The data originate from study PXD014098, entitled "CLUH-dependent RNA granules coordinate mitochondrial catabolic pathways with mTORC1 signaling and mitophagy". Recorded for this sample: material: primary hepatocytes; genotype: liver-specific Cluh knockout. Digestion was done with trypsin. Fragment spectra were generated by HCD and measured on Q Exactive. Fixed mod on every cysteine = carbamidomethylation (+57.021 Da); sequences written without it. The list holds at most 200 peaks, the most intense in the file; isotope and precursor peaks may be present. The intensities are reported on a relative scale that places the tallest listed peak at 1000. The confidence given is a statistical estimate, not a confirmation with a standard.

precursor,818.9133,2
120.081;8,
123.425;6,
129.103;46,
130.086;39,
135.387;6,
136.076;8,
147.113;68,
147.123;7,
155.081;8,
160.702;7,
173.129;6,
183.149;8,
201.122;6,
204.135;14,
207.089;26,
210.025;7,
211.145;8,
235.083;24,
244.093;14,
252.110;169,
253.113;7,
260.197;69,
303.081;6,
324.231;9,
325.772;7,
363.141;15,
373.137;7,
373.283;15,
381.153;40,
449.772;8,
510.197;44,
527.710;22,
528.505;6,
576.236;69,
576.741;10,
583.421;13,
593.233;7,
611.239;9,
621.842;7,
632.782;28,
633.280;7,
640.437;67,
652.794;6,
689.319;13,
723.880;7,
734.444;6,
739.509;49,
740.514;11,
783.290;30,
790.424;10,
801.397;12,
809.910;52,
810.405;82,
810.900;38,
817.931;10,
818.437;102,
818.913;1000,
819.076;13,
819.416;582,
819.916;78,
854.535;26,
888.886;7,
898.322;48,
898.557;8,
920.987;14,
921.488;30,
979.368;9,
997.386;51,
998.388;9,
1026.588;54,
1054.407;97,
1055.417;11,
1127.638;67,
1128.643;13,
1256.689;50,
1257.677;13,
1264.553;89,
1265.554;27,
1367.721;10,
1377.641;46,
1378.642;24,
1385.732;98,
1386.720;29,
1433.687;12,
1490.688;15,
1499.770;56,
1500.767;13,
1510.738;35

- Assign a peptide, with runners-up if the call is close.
  * HNEETGDN(deam)VGPLIIK, 99%

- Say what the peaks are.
  y1-H2O at 129.103, y1-NH3 at 130.086, y1 at 147.113, internal-GP at 155.081, internal-PL-CO at 183.149, internal-PL at 211.145, b2-NH3 at 235.083, internal-NE at 244.093, b2 at 252.110, b2 isotope at 253.113, y2 at 260.197, internal-PLI at 324.231, b3-H2O at 363.141, internal-NEE at 373.137, y3 at 373.283, b3 at 381.153, b4 at 510.197, b10^2+ at 527.710, b11^2+ at 576.236, b11^2+ isotope at 576.741, y5 at 583.421, b5-H2O at 593.233, b5 at 611.239, b12^2+ at 632.782, b12^2+ isotope at 633.280, y6 at 640.437, b13^2+ at 689.319, y7 at 739.509, y7 isotope at 740.514, b7 at 783.290, p-H2O^2+ at 809.910, p-NH3^2+ at 810.405, p-NH3^2+ isotope at 810.900, p^2+ at 818.913, p^2+ isotope at 819.416, p^2+ 2nd isotope at 819.916, y8 at 854.535, b8 at 898.322, b9-H2O at 979.368, b9 at 997.386, b9 isotope at 998.388, y10 at 1026.588, b10 at 1054.407, b10 isotope at 1055.417, y11 at 1127.638, y11 isotope at 1128.643, y12 at 1256.689, b12 at 1264.553, b12 isotope at 1265.554, y13-H2O at 1367.721, b13 at 1377.641, b13 isotope at 1378.642, y13 at 1385.732, y14 at 1499.770, y14 isotope at 1500.767

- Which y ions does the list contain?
  y1, y2, y3, y5, y6, y7, y8, y10, y11, y12, y13 and y14.

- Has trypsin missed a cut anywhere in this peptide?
  Missed cleavages: none.

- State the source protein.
  CDGSH iron-sulfur domain-containing protein 1 (Cisd1, Q91WS0), residues 90 to 104.

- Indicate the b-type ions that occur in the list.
  b2, b3, b4, b5, b7, b8, b9, b10, b11, b12 and b13.